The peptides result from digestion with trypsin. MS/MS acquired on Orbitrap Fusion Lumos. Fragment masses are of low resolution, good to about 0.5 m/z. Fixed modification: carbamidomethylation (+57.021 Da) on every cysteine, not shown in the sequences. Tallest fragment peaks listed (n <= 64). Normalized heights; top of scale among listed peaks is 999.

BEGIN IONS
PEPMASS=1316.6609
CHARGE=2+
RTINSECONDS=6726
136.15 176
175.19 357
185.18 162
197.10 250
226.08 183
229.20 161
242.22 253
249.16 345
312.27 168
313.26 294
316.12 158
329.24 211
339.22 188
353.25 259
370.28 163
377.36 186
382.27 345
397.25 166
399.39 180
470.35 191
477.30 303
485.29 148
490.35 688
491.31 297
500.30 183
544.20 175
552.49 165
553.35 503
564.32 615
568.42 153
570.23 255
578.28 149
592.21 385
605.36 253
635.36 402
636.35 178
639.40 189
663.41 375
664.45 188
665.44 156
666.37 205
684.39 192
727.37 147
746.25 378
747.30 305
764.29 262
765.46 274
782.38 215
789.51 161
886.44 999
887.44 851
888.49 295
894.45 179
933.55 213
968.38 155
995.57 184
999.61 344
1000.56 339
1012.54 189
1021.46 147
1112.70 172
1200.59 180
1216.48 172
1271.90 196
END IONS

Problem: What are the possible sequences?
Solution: (-17.03)-QHIDDATWQHFASLLPALDLTTR (secure)

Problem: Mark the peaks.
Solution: 175.19 y1+, 249.16 b2+, 377.36 y3+, 477.30 b4+, 490.35 y4+, 491.31 y4+ isotope, 564.32 a5+, 592.21 b5+, 605.36 y5+, 635.36 a6+, 663.41 b6+, 664.45 b6+ isotope, 746.25 b7-H2O+, 764.29 b7+, 789.51 y7+, 886.44 y8+, 999.61 y9+, 1112.70 y10+

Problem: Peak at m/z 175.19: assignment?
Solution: The identity of the m/z 175.19 peak is y1+: the last residue (R), charge 1+.

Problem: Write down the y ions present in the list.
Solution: y1, y3, y4, y5, y7, y8, y9 and y10.